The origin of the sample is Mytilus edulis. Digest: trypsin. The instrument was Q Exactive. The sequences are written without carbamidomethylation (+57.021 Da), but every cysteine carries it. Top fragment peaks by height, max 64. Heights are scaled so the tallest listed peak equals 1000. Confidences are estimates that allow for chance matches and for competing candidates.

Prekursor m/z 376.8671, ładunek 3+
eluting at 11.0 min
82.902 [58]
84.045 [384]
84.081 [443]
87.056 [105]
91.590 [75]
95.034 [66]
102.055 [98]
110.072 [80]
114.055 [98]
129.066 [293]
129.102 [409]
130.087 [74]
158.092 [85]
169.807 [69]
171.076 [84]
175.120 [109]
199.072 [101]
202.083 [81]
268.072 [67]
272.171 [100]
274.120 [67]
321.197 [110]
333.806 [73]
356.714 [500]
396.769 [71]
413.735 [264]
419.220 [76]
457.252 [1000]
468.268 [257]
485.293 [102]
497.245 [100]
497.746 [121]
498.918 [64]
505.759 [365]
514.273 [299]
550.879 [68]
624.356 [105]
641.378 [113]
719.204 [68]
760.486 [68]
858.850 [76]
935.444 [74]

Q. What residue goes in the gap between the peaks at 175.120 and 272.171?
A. The separation is 97.051, consistent with proline (P) at residue mass 97.053.

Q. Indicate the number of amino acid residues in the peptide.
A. The peptide has 11 residues.

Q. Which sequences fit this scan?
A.
1. TNSNAGVGRPR (prob. 99%)

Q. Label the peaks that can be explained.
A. 87.06 immonium N, 129.07 AG internal, 158.09 y1-NH3, 175.12 y1, 199.07 b2-NH3, 202.08 NS internal, 272.17 y2, 321.20 y6++, 356.71 y7++, 413.74 y8++, 457.25 y9++, 468.27 y4-NH3, 485.29 y4, 505.76 y10-NH3++, 514.27 y10++, 624.36 y6-NH3, 641.38 y6

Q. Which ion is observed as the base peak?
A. Identity of m/z 457.252: y9++ - the last 9 residues (SNAGVGRPR), charge 2+.

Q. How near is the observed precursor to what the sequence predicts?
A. Computed m/z 376.8671, giving -0.1 ppm error.